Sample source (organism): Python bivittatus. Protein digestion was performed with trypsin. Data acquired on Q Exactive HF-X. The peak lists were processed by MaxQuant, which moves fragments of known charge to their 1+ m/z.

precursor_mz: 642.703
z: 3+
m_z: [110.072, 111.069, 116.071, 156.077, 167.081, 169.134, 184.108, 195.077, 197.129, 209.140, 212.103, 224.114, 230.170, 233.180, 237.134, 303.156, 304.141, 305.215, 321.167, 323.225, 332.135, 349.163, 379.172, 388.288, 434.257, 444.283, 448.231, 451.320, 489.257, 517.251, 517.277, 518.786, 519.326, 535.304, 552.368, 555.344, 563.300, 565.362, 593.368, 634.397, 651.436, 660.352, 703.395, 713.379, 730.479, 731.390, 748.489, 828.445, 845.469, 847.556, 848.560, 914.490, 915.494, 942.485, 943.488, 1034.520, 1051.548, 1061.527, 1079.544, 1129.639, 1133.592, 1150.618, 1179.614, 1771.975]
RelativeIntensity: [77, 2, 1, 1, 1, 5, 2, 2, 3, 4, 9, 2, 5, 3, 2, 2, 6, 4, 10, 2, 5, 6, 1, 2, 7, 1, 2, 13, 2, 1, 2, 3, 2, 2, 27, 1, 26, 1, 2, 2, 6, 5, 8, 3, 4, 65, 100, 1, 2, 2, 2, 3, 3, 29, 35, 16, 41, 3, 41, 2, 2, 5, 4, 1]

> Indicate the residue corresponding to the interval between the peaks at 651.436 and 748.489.
A gap of 97.053 fits proline (P), residue mass 97.053.

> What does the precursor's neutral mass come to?
The expression (m/z − 1.00728) × 3 evaluates to 1925.087 Da.

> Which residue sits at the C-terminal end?
It is lysine (K).

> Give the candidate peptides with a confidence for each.
(tmtpro)-EEPAPNHVPVTK(tmtpro)
ID confidence: 0.99

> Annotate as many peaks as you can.
y1 451.32
y2 552.37
y3 651.44
y4 748.49
y5 847.56
b1 434.26
b2 563.30
b3 660.35
b4 731.39
b5 828.45
b6 942.49
b7 1079.54
y4-18 730.48
b4-18 713.38
b7-18 1061.53
a2 535.30
a4 703.40
a6 914.49
a7 1051.55
int VP-28 169.13
int PN-28 184.11
int VP 197.13
int HV-28 209.14
int PN 212.10
int HV 237.13
int PNH 349.16
int PNHV 448.23
int PAPNH 517.25
H immonium 110.07
whole tag 305.22
a6+i 915.49

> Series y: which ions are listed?
y1, y2, y3, y4 and y5.

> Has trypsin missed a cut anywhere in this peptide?
No, none.

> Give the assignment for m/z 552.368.
The annotation at m/z 552.368 is y2, which stands for the last 2 residues (TK), charge 1+.